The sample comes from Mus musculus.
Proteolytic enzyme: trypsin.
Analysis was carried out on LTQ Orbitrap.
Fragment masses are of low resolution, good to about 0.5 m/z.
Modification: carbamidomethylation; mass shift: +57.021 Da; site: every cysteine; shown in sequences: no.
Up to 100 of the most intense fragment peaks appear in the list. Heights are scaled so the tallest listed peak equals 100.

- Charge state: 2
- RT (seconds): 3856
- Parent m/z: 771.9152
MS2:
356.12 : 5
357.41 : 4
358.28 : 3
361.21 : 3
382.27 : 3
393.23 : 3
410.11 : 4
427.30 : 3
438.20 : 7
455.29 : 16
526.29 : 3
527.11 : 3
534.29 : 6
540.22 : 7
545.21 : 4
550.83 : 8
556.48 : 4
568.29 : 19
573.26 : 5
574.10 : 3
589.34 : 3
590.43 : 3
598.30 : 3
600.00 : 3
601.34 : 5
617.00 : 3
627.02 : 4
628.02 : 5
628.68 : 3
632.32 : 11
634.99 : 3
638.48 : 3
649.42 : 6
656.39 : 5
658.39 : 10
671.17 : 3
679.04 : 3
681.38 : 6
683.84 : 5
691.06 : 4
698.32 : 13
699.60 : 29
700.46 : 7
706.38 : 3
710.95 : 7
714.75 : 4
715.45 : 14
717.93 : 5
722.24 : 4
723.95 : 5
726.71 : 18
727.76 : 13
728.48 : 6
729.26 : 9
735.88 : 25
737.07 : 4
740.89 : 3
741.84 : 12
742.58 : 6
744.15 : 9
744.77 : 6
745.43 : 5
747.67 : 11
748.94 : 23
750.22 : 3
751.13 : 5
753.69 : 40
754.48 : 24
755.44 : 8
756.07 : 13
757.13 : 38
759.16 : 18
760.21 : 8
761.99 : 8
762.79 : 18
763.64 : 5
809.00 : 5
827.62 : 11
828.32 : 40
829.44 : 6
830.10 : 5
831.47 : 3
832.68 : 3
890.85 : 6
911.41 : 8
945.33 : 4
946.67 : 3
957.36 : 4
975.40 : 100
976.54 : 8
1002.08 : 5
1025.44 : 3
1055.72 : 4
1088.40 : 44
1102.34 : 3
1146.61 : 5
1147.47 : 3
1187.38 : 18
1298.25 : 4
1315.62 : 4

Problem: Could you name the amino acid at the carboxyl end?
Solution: Lysine, K.

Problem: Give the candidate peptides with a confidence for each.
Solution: LNQVIFPVSYNDK[Label:13C(6)] (prob. 0.99)

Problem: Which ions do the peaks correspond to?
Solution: 975.40 y8 | 1088.40 y9 | 828.32 y7 | 568.29 b5 | 762.79 precursor-H2O^2 | 1187.38 y10 | 455.29 b4 | 715.45 b6 or y12^2 | 698.32 b6-NH3 | 632.32 y5 | 658.39 y11^2 | 976.54 y8 isotope | 911.41 b8 | 540.22 a5 | 438.20 b4-NH3 | 829.44 y7 isotope | 356.12 b3 | 957.36 y8-H2O | 545.21 y4 | 1315.62 y11 | 427.30 a4 | 382.27 y3

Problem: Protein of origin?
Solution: N-alpha-acetyltransferase 50 (Naa50, Q6PGB6), residues 22 to 34.

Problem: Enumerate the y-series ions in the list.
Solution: y3, y4, y5, y7, y8, y9, y10 and y11.

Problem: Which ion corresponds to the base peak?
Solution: You are looking at y8 at m/z 975.40, which corresponds to the last 8 residues (FPVSYNDK), charge 1+.